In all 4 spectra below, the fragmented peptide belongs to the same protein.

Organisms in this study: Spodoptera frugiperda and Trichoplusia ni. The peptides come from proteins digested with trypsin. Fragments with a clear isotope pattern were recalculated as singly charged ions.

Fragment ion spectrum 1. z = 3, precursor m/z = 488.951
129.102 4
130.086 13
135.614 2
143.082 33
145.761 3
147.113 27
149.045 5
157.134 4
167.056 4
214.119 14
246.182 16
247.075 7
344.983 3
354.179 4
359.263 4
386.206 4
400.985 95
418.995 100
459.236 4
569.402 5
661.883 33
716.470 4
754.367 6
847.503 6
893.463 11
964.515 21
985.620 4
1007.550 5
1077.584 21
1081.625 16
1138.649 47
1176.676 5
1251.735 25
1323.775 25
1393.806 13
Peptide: AAALGPHMFPLLVK
Assignment confidence: 0.99
Alternatives: nothing close
Peak assignments:
129.102 y1-H2O
130.086 y1-NH3
143.082 b2
147.113 y1
214.119 b3
246.182 y2
359.263 y3
569.402 y5
661.883 y12++
716.470 y6
847.503 y7
1081.625 y9
1138.649 y10
1251.735 y11
1393.806 y13

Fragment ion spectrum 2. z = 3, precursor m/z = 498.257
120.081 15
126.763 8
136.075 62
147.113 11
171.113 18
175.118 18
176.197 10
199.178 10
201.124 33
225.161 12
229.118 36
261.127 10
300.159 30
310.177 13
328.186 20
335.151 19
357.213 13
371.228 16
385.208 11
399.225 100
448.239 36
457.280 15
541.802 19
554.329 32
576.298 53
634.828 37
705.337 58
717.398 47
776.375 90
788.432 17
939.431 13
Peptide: KNTIPYAEQLC(cam)R
Assignment confidence: 0.99
Alternatives: nothing close
Peak assignments:
136.075 imm Y
175.118 y1
335.151 y2
448.239 y3
457.280 b4
554.329 b5
576.298 y4
705.337 y5
717.398 b6
776.375 y6
788.432 b7
939.431 y7

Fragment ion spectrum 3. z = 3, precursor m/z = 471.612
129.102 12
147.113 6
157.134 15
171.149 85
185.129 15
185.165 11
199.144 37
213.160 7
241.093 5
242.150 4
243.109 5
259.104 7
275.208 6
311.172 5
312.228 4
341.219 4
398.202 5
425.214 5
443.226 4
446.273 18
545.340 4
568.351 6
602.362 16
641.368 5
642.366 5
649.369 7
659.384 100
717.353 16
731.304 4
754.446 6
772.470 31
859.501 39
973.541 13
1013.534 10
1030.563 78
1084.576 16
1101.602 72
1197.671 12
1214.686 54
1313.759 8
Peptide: VVLAGNSLGGVGNKK
Assignment confidence: 0.99
Alternatives: nothing close
Peak assignments:
129.102 y1-H2O
147.113 y1
157.134 internal LA-CO
171.149 a2
185.129 internal LA
185.165 internal VL-CO
199.144 b2
213.160 internal VL
241.093 internal GNS-H2O
242.150 internal LAG
243.109 internal AGN
259.104 internal GNS
275.208 y2
312.228 b3
341.219 internal VLAG
446.273 y4
545.340 y5
602.362 y6
641.368 b7
659.384 y7
754.446 b8
772.470 y8
859.501 y9
973.541 y10
1013.534 y11-NH3
1030.563 y11
1084.576 y12-NH3
1101.602 y12
1214.686 y13
1313.759 y14

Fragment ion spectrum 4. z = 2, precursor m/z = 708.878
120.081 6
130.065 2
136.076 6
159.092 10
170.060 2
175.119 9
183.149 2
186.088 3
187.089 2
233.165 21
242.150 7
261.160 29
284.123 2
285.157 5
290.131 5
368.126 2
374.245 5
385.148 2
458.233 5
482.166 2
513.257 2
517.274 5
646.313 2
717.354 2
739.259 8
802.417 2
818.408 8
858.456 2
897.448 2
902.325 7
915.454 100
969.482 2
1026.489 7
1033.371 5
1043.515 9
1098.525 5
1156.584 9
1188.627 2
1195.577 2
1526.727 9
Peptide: FLLQPTAENLDR
Assignment confidence: 0.99
Alternatives: nothing close
Peak assignments:
120.081 imm F
175.119 y1
233.165 a2
242.150 internal LQ
261.160 b2
374.245 b3
458.233 y8++
513.257 y9-H2O++
517.274 y4
646.313 y5
717.354 y6
818.408 y7
897.448 y8-H2O
915.454 y8
1026.489 y9-NH3
1043.515 y9

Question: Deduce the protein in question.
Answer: Ran GTPase-activating protein 1 isoform X1 (LOC113491648, A0A7E5V8A8, Trichoplusia ni).

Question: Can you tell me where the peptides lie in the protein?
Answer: VVLAGNSLGGVGNKK (321-335), FLLQPTAENLDR (419-430), AAALGPHMFPLLVK (473-486), KNTIPYAEQLCR (589-600).

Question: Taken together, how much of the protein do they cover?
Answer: The peptides cover 53 of the 600 residues, i.e. 9%.